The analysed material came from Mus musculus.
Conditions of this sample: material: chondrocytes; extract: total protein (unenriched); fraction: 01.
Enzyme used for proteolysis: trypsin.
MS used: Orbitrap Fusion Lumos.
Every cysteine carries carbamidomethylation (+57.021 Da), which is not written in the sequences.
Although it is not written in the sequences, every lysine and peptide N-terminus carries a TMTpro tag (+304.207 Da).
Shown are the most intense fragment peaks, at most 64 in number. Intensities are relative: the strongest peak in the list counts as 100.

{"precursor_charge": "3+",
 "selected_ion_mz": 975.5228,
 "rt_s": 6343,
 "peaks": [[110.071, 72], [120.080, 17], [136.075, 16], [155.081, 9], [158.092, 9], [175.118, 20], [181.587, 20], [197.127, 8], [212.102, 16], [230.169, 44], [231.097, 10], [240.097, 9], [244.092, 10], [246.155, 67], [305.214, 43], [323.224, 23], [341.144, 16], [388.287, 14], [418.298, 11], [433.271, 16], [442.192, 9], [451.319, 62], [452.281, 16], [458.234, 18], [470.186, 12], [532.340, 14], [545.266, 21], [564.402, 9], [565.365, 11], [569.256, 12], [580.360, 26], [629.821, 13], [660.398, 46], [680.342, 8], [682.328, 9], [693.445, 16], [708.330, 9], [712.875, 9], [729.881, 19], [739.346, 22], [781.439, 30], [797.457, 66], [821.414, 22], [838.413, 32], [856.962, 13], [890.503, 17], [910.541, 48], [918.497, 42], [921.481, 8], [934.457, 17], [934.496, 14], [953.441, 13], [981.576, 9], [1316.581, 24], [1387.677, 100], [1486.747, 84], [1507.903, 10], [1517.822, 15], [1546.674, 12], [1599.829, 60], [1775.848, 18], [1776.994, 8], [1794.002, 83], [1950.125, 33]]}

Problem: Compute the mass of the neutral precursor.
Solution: By the relation M = (m/z − 1.00728) × 3, M is 2923.547 Da.

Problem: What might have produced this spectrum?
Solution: QVQHLAETGSSMSDLTELLEK (99%)

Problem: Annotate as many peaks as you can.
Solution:
* 110.07 = immonium H
* 305.21 = whole tag
* 433.27 = b1
* 451.32 = y1
* 532.34 = b2
* 580.36 = y2
* 660.40 = b3
* 693.45 = y3
* 712.88 = b11-H2O^2
* 797.46 = b4
* 910.54 = b5
* 981.58 = b6
* 1775.85 = b14

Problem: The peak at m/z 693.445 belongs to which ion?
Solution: It is y3 at m/z 693.445: the last 3 residues (LEK), charge 1+.

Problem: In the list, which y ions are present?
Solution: y1, y2 and y3.